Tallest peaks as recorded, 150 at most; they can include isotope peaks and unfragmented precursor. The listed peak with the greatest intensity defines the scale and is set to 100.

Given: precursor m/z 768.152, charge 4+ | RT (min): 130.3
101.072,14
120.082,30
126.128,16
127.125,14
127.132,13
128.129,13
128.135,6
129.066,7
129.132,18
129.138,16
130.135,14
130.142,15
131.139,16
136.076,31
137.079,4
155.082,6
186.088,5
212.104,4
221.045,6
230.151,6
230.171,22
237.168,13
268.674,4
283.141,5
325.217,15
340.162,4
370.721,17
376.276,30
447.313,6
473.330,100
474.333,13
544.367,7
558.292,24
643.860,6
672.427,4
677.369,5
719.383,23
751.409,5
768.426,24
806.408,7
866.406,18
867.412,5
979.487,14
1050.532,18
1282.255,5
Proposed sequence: [TMT6plex]-VC[Carbamidomethyl]S[Phospho]PIISGLYQGAGAPGAGGFGAQAPK[TMT6plex]
Chance of being right: 90%
Modified residues: a TMT 6/10/11-plex tag on the N-terminus, carbamidomethylation on C2, phosphorylation on S3 and a TMT 6/10/11-plex tag on K27 | Molecular formula: C128[13C]8H216N33[15N]2O41PS | Monoisotopic mass: 3068.5560 Da | Explained intensity: 78% | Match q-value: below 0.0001 | Neutral mass: 3068.579 Da
Peak annotations:
101.07: immonium Q
120.08: immonium F
126.13: reporter
127.13: reporter
127.13: reporter
128.13: reporter
128.14: reporter
129.07: internal GA
129.13: reporter
129.14: reporter
130.14: reporter
130.14: reporter
131.14: reporter
136.08: immonium Y
137.08: immonium Y isotope
155.08: internal PG
186.09: internal QG
230.17: whole tag
237.17: y2++
283.14: internal GAPG
340.16: internal PGAGG
376.28: y1
473.33: y2
474.33: y2 isotope
544.37: y3
558.29: b3-H3PO4
643.86: y12++
672.43: y4
866.41: b5
867.41: b5 isotope
979.49: b6

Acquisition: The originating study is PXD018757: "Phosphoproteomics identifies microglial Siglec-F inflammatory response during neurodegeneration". The sample derives from Mus musculus. Sample details: method: TMT labelled, phosphopeptide enrichment, LC-MS/MS. Enzyme used for proteolysis: trypsin. MS/MS fragmentation: HCD.